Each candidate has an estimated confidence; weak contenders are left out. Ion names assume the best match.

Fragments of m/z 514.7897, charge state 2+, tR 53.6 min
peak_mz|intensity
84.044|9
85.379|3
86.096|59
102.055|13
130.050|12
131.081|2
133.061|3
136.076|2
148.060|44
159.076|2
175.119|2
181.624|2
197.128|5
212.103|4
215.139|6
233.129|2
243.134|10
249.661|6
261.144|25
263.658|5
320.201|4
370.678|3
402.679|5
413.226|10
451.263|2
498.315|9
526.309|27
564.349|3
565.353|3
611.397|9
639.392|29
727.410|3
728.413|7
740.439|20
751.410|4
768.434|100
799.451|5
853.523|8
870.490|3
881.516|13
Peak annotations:
y1	148.060
y2	261.144
b3	413.226
b4	526.309
b4²⁺	263.658
b5	639.392
b5²⁺	320.201
b6	768.434
b7	881.516
y1-H2O	130.050
y2-H2O	243.134
b6-NH3	751.410
a4	498.315
a5	611.397
a6	740.439
a7	853.523
immonium E-H2O	84.044
immonium L/I	86.096
immonium E	102.055
Top hit: RQQILELE
Reliability: 0.98
Precursor mass error: -1.3 ppm | Matched intensity: 84% | Bond coverage: 5 of 7 | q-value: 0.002 | Measured neutral mass: 1027.565 Da

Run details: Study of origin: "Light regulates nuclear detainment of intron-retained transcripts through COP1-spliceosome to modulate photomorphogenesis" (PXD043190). The sample under study is from Arabidopsis thaliana. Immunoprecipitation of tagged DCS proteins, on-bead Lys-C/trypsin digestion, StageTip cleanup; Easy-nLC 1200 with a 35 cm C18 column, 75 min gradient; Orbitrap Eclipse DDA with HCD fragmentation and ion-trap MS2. Sample conditions: genotype: DCS3 overexpression (HA tag); treatment: immunoprecipitation bait DCS3 (HA tag). Proteolysis: trypsin. MS/MS fragmentation: HCD.